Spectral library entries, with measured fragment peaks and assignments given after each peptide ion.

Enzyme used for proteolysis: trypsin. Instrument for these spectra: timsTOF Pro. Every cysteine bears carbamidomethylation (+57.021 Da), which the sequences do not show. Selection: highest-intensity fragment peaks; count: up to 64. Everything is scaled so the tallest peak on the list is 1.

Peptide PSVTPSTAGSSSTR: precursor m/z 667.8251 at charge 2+
• 1237.582 — 0.21 = y13
• 1219.571 — 0.04 = y13-H2O
• 1151.533 — 0.04
• 1150.567 — 0.05 = y12
• 1114.752 — 0.04
• 1059.370 — 0.03
• 1051.491 — 0.30 = y11
• 953.442 — 0.12
• 950.445 — 1.00 = y10
• 932.427 — 0.05 = y10-H2O
• 925.460 — 0.03
• 864.031 — 0.04
• 863.366 — 0.03
• 853.392 — 0.24 = y9
• 805.359 — 0.03
• 797.371 — 0.04
• 766.364 — 0.06 = y8
• 754.338 — 0.05
• 729.736 — 0.05
• 724.342 — 0.03
• 665.315 — 0.20 = y7
• 658.819 — 0.07 = p-H2O++
• 651.250 — 0.04
• 646.814 — 0.09
• 641.711 — 0.03
• 636.810 — 0.04
• 631.251 — 0.03
• 630.298 — 0.03
• 619.309 — 0.04 = y13++
• 616.322 — 0.05
• 611.316 — 0.05
• 610.796 — 0.04 = y13-NH3++
• 604.700 — 0.03
• 602.271 — 0.03
• 596.269 — 0.04
• 594.276 — 0.11 = y6
• 585.200 — 0.04
• 584.745 — 0.04
• 578.773 — 0.05
• 546.256 — 0.08
• 531.750 — 0.04
• 526.246 — 0.15 = y11++
• 525.197 — 0.03
• 518.245 — 0.04
• 517.250 — 0.03 = y11-H2O++
• 501.257 — 0.04
• 476.162 — 0.03
• 475.725 — 0.19 = y10++
• 464.253 — 0.03 = b5-H2O
• 457.708 — 0.04
• 406.194 — 0.05
• 385.205 — 0.27 = b4
• 381.218 — 0.03
• 367.199 — 0.08 = b4-H2O
• 367.185 — 0.04
• 363.207 — 0.06
• 357.206 — 0.05
• 342.265 — 0.03
• 341.837 — 0.04
• 288.140 — 0.04
• 284.160 — 0.14 = b3
• 266.141 — 0.06
• 256.158 — 0.03
• 229.095 — 0.03
Estimated probability: 0.99

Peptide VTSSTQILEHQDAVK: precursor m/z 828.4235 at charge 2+
• 1339.637 — 0.32 = b12
• 1180.619 — 0.32 = y10
• 1163.588 — 0.33 = y10-NH3
• 1052.564 — 0.87 = y9
• 940.486 — 0.98 = y8 M+1
• 939.479 — 0.92 = y8
• 938.277 — 0.26
• 832.699 — 0.23
• 830.633 — 0.24
• 830.339 — 0.32
• 830.210 — 0.31
• 826.400 — 0.52 = y7
• 819.929 — 0.75 = p-NH3++
• 819.901 — 0.22
• 819.429 — 0.47 = p-H2O++
• 812.991 — 0.29
• 811.409 — 0.24
• 810.919 — 0.67
• 810.417 — 0.33
• 802.906 — 0.48
• 802.406 — 0.23
• 780.306 — 0.24
• 779.396 — 0.55 = y14++ M+1
• 778.890 — 0.29 = y14++
• 761.391 — 0.35
• 732.864 — 0.27
• 728.882 — 0.91
• 728.367 — 1.00 = y13++
• 717.368 — 0.95 = b7
• 699.352 — 0.27 = b7-H2O
• 698.353 — 0.23
• 697.360 — 0.81 = y6
• 684.853 — 1.00 = y12++
• 622.298 — 0.25
• 606.235 — 0.26
• 604.302 — 0.32 = b11-NH3++
• 604.281 — 0.34 = b6
• 586.277 — 0.56 = b6-H2O
• 576.291 — 0.44 = a6
• 568.283 — 0.24
• 561.302 — 0.42
• 560.301 — 0.41 = y5
• 547.296 — 0.24
• 530.250 — 0.24
• 493.271 — 0.24 = int(ILEH)
• 493.257 — 0.41
• 487.211 — 0.38
• 459.216 — 0.53
• 453.180 — 0.22
• 443.567 — 0.22
• 440.207 — 0.24
• 432.237 — 0.25 = y4
• 430.224 — 0.34 = int(STQI)
• 401.242 — 0.24
• 391.180 — 0.24
• 375.123 — 0.28
• 330.162 — 0.23
• 318.220 — 0.44
• 317.218 — 0.37 = y3
• 315.166 — 0.22
• 276.119 — 0.26 = int(TSS)
• 257.123 — 0.22
• 246.180 — 0.57 = y2
• 225.121 — 0.24
Estimated probability: 0.99

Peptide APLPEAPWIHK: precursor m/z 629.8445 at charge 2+
• 1091.597 — 0.15 = y9 M+1
• 1090.596 — 0.12 = y9
• 1037.399 — 0.04
• 1012.486 — 0.04
• 982.473 — 0.04
• 977.512 — 1.00 = y8
• 961.497 — 0.05
• 959.497 — 0.05 = y8-H2O
• 920.493 — 0.05
• 905.417 — 0.04
• 881.456 — 0.08
• 880.464 — 0.07 = y7
• 819.421 — 0.04
• 807.434 — 0.04
• 751.422 — 0.17 = y6
• 751.397 — 0.04
• 727.390 — 0.04
• 711.354 — 0.05
• 694.349 — 0.12 = int(PEAPWI)
• 693.228 — 0.04
• 687.394 — 0.04
• 685.367 — 0.04
• 680.382 — 0.42 = y5
• 676.347 — 0.05
• 666.351 — 0.14
• 638.272 — 0.04
• 622.353 — 0.04
• 621.753 — 0.04
• 613.219 — 0.04
• 604.231 — 0.05
• 582.282 — 0.12
• 581.751 — 0.04
• 581.266 — 0.09 = int(PEAPW)
• 581.236 — 0.05
• 553.276 — 0.04
• 552.293 — 0.04
• 551.309 — 0.08
• 551.244 — 0.06
• 546.297 — 0.07
• 545.789 — 0.04
• 528.283 — 0.07
• 524.718 — 0.04
• 509.271 — 0.04
• 501.246 — 0.07
• 490.256 — 0.08 = b5-H2O
• 489.260 — 0.43 = y8++
• 479.712 — 0.05
• 467.120 — 0.04
• 460.247 — 0.04
• 456.219 — 0.07
• 456.201 — 0.04
• 437.224 — 0.05 = int(WIH)
• 435.231 — 0.04
• 415.178 — 0.05
• 399.194 — 0.04
• 397.214 — 0.11
• 383.196 — 0.05
• 381.623 — 0.05
• 380.795 — 0.04
• 298.142 — 0.04
• 285.081 — 0.04
• 284.171 — 0.11 = y2
• 282.181 — 0.07 = b3
• 256.140 — 0.06
Estimated probability: 0.99